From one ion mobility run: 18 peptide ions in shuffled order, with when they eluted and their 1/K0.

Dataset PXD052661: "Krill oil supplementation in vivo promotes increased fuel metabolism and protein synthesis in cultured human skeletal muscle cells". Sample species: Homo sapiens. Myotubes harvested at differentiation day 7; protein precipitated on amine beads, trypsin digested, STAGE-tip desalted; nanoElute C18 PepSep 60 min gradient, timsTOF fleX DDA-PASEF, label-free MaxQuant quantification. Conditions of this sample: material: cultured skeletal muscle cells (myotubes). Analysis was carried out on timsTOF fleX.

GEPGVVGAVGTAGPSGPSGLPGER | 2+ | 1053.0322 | 27.8 min | 1.063
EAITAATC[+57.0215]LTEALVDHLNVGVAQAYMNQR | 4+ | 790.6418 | 56.8 min | 0.925
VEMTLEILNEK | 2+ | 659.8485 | 35.3 min | 0.903
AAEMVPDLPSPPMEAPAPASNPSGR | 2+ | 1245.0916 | 37.6 min | 1.174
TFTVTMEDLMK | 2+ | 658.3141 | 35.2 min | 0.890
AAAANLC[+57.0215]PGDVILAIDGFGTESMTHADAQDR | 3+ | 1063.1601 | 53.2 min | 1.150
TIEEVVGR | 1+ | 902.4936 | 14.8 min | 1.257
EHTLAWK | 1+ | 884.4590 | 10.8 min | 1.232
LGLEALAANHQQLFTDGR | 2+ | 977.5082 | 33.7 min | 1.132
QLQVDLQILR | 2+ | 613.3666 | 37.6 min | 0.884
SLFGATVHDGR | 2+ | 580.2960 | 16.0 min | 0.860
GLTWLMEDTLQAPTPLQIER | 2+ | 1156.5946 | 54.8 min | 1.140
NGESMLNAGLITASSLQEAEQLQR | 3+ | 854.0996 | 46.6 min | 0.978
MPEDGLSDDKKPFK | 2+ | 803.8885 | 14.1 min | 0.922
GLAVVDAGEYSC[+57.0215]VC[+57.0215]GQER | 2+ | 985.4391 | 26.7 min | 1.030
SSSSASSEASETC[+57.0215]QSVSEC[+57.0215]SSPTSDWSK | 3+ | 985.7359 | 19.7 min | 0.914
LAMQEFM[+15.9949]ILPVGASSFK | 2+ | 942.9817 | 48.8 min | 1.022
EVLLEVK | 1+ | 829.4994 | 21.6 min | 1.211